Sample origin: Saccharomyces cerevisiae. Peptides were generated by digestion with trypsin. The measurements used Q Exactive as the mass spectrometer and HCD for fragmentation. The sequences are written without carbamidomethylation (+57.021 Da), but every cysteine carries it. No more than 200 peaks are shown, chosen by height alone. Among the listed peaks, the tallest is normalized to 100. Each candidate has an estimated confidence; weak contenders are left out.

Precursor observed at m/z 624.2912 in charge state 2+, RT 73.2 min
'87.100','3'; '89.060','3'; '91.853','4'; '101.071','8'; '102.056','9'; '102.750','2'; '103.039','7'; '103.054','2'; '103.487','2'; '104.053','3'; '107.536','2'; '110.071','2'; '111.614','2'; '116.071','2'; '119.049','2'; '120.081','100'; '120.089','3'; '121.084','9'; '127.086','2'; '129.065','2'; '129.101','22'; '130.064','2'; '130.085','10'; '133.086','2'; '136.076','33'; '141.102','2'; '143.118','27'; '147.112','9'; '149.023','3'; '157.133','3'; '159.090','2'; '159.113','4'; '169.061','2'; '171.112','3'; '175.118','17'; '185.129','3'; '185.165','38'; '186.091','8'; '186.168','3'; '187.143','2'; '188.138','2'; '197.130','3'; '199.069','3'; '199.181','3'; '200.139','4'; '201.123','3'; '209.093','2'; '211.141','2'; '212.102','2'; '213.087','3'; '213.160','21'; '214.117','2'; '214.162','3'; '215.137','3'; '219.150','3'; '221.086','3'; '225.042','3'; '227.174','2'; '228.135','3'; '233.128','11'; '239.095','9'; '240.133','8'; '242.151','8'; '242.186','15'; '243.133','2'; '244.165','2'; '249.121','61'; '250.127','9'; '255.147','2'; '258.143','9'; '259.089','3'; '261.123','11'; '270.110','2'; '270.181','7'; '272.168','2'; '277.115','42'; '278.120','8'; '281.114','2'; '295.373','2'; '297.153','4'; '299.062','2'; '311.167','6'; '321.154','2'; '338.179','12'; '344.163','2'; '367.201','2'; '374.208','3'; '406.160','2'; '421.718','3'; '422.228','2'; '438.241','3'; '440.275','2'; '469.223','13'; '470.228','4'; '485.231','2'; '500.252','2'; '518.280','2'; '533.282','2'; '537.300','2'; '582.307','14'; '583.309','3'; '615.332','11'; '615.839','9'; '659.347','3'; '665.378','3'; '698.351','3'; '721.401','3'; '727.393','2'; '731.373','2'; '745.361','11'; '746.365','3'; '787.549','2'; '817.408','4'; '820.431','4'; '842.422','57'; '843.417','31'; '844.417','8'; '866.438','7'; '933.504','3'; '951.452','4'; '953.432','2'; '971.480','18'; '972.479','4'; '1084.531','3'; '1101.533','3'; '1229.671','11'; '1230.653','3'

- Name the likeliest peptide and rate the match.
  1. FEEPYLMYR [very strong]

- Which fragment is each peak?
  102.056: imm(E), 104.053: imm(M), 120.081: imm(F), 121.084: imm(F) M+1, 136.076: imm(Y), 175.118: y1, 233.128: int PY-CO, 249.121: a2, 261.123: int PY, 277.115: b2, 278.120: b2 M+1, 321.154: y2-NH3, 338.179: y2, 374.208: int PYL, 406.160: b3, 421.718: y6 2+, 469.223: y3, 470.228: y3 M+1, 582.307: y4, 583.309: y4 M+1, 745.361: y5, 746.365: y5 M+1, 842.422: y6, 971.480: y7, 972.479: y7 M+1

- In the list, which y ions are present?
  y1, y2, y3, y4, y5, y6 and y7.